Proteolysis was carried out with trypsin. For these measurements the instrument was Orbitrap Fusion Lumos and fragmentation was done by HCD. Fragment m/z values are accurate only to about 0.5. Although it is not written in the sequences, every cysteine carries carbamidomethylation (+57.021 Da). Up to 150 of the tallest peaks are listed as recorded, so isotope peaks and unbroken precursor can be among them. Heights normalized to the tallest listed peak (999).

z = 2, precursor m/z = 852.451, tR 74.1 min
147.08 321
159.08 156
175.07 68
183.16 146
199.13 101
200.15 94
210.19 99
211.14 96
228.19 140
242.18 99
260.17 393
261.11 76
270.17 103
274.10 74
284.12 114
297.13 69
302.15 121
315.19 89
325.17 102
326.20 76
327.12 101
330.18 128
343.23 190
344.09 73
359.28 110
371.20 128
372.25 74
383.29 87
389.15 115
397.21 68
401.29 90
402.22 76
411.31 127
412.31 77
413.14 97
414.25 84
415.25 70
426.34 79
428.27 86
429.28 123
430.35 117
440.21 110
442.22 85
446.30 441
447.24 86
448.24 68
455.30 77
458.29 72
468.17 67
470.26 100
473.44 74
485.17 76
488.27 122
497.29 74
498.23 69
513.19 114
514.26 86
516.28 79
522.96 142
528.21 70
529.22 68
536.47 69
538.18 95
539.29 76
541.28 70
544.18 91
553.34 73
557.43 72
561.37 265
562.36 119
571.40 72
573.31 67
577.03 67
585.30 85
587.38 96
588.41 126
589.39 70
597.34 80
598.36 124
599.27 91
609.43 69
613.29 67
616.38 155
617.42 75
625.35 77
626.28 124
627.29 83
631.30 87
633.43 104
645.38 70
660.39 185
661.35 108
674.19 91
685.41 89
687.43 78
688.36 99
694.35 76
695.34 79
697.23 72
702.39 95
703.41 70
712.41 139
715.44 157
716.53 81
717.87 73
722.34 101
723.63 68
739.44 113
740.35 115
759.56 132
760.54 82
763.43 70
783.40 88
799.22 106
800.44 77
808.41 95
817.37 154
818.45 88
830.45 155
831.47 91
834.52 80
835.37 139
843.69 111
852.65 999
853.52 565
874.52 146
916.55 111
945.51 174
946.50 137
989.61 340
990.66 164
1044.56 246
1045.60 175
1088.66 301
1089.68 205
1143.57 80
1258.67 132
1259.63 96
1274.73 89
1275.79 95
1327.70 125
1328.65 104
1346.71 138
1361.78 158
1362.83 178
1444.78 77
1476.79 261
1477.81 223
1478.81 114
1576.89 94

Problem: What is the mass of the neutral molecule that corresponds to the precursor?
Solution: 1702.887 Da, which is the difference m/z − 1.00728 multiplied by 2.

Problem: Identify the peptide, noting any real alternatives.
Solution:
1. KVDSWVDDVVDSVLK: 0.99

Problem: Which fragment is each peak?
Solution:
y4 446.30
y2 260.17
y9 989.61
y1 147.08
y10 1088.66
y5 561.37
y13 1476.79
b9 1044.56
y13 isotope 1477.81
y10 isotope 1089.68
b3 343.23
y6 660.39
b9 isotope 1045.60
b8 945.51
y9 isotope 990.66
y12 1361.78
b6 715.44
imm W 159.08
b5 616.38
b7 830.45
y8 874.52
b9^2+ 522.96
b2 228.19
y7 759.56
b11 1258.67
a5 588.41
b12-H2O 1327.70
b5-H2O 598.36
y5 isotope 562.36
precursor-H2O^2+ 843.69
y3 359.28
b3-H2O 325.17
b2-H2O 210.19
b11 isotope 1259.63
b7 isotope 831.47
a3 315.19
y11 1274.73
y4 isotope 447.24
y7 isotope 760.54
b6 isotope 716.53
b10 1143.57
a6 687.43
b13 1444.78
b5 isotope 617.42

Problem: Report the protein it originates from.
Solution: Dynein light chain, putative (Tb11.02.1135, Q386E6), residues 40 to 54.